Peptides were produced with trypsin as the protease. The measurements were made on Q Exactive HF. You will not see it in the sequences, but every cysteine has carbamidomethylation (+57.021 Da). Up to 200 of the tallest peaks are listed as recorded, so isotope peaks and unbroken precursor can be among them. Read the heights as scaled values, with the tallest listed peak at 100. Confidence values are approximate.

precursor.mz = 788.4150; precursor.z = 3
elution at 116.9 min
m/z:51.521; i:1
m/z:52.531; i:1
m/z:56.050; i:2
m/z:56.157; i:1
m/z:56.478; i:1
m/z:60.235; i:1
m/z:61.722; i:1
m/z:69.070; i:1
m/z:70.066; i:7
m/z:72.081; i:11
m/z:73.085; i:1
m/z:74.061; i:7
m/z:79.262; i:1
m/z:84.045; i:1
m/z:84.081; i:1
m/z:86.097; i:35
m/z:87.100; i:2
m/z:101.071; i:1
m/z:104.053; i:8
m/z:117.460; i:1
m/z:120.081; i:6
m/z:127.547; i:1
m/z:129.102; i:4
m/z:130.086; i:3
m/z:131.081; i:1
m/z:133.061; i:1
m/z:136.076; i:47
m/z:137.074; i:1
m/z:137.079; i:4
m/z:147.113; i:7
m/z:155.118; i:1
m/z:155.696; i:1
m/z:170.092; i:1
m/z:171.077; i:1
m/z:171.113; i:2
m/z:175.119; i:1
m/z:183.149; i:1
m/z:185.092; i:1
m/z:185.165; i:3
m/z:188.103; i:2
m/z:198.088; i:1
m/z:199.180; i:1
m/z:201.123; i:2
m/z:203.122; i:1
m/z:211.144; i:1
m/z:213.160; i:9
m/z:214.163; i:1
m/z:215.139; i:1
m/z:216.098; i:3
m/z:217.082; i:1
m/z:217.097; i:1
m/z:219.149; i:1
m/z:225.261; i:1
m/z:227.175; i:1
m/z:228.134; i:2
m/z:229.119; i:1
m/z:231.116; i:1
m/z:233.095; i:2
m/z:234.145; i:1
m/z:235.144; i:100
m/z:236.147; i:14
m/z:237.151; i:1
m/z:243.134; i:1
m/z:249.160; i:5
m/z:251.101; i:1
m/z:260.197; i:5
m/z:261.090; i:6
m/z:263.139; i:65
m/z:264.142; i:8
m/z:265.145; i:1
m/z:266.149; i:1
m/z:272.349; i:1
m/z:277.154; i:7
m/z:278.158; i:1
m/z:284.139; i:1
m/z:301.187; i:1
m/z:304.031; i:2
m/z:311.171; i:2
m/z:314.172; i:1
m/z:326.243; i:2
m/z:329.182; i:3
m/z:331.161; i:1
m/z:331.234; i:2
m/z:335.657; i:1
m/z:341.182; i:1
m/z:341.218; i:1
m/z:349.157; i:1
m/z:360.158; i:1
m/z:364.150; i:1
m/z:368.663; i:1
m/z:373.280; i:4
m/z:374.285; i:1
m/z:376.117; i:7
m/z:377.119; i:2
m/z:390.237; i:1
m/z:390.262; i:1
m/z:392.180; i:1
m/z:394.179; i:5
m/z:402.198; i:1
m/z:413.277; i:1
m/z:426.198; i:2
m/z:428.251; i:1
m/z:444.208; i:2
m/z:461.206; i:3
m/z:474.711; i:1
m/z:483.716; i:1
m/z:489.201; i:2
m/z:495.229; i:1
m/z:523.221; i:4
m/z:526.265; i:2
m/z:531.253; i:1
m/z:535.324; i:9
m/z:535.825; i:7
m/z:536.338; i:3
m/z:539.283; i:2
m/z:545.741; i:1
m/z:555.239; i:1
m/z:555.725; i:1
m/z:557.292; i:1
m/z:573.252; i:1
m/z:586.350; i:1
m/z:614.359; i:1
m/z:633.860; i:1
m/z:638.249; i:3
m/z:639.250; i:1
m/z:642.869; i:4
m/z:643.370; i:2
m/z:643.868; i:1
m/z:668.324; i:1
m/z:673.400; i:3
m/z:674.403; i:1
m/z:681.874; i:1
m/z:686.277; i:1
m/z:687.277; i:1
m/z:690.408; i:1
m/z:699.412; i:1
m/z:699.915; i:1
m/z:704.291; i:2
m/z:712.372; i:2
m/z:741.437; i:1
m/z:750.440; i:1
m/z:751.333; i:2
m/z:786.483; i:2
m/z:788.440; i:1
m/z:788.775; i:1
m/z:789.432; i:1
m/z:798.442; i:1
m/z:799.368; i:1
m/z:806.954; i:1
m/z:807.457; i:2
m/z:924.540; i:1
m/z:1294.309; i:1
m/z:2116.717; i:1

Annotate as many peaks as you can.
[(147.113, "y1 +K"), (74.061, "y1++"), (260.197, "y2 +I"), (373.280, "y3 +L"), (536.338, "y4 +Y"), (673.400, "y5 +H"), (786.483, "y6 +I"), (535.324, "y9++ +PSV"), (614.359, "y11++ +GT"), (642.869, "y12++ +G"), (699.412, "y13++ +I"), (806.954, "y15++ +NT"), (263.139, "b2 +YV"), (394.179, "b3 +M"), (523.221, "b4 +E"), (638.249, "b5 +D"), (751.333, "b6 +I"), (129.102, "y1-H2O"), (130.086, "y1-NH3"), (633.860, "y12-H2O++"), (690.408, "y13-H2O++"), (798.442, "y15-NH3++"), (235.144, "a2"), (495.229, "a4"), (171.113, "int(IG)"), (185.092, "int(PS)"), (185.165, "int(VI-CO)"), (188.103, "int(NT-CO)"), (198.088, "int(NT-H2O)"), (199.180, "int(LI-CO)"), (201.123, "int(DI-CO)"), (203.122, "int(VM-CO)"), (213.160, "int(VI)"), (215.139, "int(TI)"), (216.098, "int(NT)"), (227.175, "int(LI)"), (228.134, "int(IN)"), (229.119, "int(DI)"), (231.116, "int(VM)"), (233.095, "int(ME-CO)"), (249.160, "int(YL-CO)"), (261.090, "int(ME)"), (277.154, "int(YL)"), (311.171, "int(INT-H2O)"), (329.182, "int(INT)"), (360.158, "int(VME)"), (376.117, "int(MED)"), (390.237, "int(YLI)"), (444.208, "int(DINT)"), (489.201, "int(MEDI)"), (70.066, "imm(P)"), (72.081, "imm(V)"), (84.045, "imm(E-H2O)"), (84.081, "imm(K-NH3)"), (86.097, "imm(L/I)"), (104.053, "imm(M)"), (136.076, "imm(Y)"), (73.085, "imm(V) isotope"), (87.100, "imm(L/I) isotope"), (137.079, "imm(Y) isotope"), (214.163, "int(VI) isotope"), (236.147, "a2 isotope"), (237.151, "a2 2nd isotope"), (264.142, "b2 isotope"), (265.145, "b2 2nd isotope"), (278.158, "int(YL) isotope"), (374.285, "y3 isotope"), (377.119, "int(MED) isotope"), (535.825, "y9++ isotope"), (639.250, "b5 isotope"), (643.370, "y12++ isotope"), (643.868, "y12++ 2nd isotope"), (674.403, "y5 isotope"), (699.915, "y13++ isotope"), (807.457, "y15++ isotope")]

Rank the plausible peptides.
1) YVMEDINTIGGTPSVIHYLIK: 99%

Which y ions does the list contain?
y1, y2, y3, y4, y5, y6, y9, y11, y12, y13 and y15.

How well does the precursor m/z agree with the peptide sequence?
Compared with the calculated m/z (788.4154), the error amounts to -0.5 ppm.

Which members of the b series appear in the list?
b2, b3, b4, b5 and b6.